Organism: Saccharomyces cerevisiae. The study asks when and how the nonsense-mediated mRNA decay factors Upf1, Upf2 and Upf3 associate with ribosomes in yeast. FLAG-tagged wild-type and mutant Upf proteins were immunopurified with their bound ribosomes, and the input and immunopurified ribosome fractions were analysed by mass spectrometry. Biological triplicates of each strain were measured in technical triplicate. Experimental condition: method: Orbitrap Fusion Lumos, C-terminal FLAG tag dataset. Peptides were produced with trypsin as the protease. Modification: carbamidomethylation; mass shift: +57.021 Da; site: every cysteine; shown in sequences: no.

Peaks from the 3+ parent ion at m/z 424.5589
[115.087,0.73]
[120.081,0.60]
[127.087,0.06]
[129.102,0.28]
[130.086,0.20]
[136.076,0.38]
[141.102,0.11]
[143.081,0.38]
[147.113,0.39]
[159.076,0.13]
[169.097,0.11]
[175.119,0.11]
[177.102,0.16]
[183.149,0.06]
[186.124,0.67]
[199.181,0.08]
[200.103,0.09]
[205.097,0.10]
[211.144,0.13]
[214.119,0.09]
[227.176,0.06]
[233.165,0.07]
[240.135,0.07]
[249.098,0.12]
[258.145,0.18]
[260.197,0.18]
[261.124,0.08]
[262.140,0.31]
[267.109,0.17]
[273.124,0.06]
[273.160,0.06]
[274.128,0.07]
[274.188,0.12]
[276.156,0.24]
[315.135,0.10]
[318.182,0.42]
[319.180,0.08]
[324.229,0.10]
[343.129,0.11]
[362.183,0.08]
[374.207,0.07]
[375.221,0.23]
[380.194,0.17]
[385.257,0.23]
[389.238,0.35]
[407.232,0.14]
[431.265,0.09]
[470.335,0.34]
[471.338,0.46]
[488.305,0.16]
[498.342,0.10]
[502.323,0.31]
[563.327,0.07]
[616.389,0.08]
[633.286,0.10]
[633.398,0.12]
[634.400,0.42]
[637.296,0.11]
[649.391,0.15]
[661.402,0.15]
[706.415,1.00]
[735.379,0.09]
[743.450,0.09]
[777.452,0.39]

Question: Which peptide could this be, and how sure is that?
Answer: EHLQEFIIDK - 0.99

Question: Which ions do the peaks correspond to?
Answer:
m/z 120.081: imm. F
m/z 147.113: y1
m/z 262.140: y2
m/z 129.102: y1-H2O
m/z 375.221: y3
m/z 130.086: y1-NH3
m/z 267.109: b2
m/z 380.194: b3
m/z 488.305: y4
m/z 249.098: b2-H2O
m/z 637.296: b5
m/z 362.183: b3-H2O

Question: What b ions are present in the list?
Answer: b2, b3 and b5.

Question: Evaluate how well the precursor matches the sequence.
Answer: Compared with the calculated m/z (424.5592), the error amounts to -0.7 ppm.

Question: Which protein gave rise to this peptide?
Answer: Pumilio homology domain family member 6 (PUF6, Q04373), residues 418 to 427.